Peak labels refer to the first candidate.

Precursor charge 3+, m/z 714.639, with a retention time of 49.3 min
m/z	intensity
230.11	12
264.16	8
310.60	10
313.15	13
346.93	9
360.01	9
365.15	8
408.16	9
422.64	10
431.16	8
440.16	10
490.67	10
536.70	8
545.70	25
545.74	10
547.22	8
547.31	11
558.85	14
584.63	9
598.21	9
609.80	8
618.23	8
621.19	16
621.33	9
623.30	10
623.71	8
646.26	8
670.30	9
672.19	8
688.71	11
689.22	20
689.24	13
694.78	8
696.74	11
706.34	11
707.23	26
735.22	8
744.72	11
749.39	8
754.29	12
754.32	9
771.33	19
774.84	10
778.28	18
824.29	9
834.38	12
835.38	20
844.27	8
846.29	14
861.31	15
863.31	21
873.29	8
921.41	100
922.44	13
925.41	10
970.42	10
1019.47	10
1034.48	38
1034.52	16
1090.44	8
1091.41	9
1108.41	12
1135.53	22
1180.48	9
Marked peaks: 623.30 [y11-H2O^2], 689.22 [b7-H2O], 707.23 [b7], 778.28 [b8], 834.38 [y7], 861.31 [b9-H2O], 921.41 [y8], 1034.48 [y9], 1091.41 [b11-NH3], 1108.41 [b11], 1135.53 [y10]
Proposed sequence: M(ox)GDDANSATQTLSEC(cam)EAGLR, very likely
Monoisotopic mass: 2140.9001 Da
Intensity explained: 33%
Backbone bonds with an ion: 6 of 19
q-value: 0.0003
Precursor neutral mass: 2140.895 Da
Order taken from the database: M1-S7, T9-Q10, E14-R20

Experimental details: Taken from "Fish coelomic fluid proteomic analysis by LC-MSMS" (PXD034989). Cleaved with trypsin. What were the spectra measured on? timsTOF Pro.